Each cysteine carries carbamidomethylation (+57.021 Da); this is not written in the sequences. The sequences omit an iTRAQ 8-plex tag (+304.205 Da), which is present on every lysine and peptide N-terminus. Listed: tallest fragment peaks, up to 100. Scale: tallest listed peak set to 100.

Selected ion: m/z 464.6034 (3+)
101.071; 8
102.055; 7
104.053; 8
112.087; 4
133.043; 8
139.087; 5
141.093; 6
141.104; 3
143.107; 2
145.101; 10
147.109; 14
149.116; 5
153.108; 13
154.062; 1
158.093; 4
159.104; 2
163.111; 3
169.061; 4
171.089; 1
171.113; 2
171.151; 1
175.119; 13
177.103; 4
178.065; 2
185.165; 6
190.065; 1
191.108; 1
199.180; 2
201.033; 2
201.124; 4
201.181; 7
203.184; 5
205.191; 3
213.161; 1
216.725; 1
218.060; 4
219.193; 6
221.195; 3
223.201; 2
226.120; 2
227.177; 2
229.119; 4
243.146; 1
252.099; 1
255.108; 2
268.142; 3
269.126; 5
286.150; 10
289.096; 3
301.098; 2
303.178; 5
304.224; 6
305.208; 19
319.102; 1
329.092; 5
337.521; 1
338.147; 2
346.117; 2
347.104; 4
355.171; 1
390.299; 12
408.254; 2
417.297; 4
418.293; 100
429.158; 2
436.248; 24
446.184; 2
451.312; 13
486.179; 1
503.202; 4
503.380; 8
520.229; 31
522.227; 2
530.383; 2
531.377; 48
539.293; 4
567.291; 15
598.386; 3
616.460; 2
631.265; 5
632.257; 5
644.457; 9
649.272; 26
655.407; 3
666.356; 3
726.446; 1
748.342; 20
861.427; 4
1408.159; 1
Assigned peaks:
* 418.293 = b1
* 531.377 = b2
* 520.229 = y4
* 649.272 = y5
* 748.342 = y6
* 175.119 = y1
* 390.299 = a1
* 286.150 = y2-NH3
* 644.457 = b3
* 133.043 = immonium C(cam)
* 101.071 = immonium Q
* 503.380 = a2
* 102.055 = immonium E
* 185.165 = IV-CO internal
* 329.092 = EGC-H2O internal
* 303.178 = y2
* 631.265 = y5-H2O
* 861.427 = y7
* 158.093 = y1-NH3
* 229.119 = VE internal
* 112.087 = immonium R-NH3
* 201.124 = VE-CO internal
* 218.060 = GC internal
* 503.202 = y4-NH3
* 347.104 = EGC internal
* 289.096 = CQ internal
* 199.180 = II-CO internal
* 346.117 = GCQ internal
* 227.177 = II internal
* 446.184 = y3-NH3
* 190.065 = GC-CO internal
* 213.161 = IV internal
Putative IDs: {"LIIVEGCQR": "50%", "LLIVEGCQR": "50%"}
These differ only by I and L, which have the same mass.

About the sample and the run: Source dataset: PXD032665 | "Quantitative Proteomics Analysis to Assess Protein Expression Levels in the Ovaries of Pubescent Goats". Sample species: Capra hircus. Recorded for this sample: strain: Anhui white goat; material: ovary; itraq mix: prepubertal and pubertal ovaries. Protein cleavage by trypsin. Tandem mass spectra were obtained on Q Exactive HF.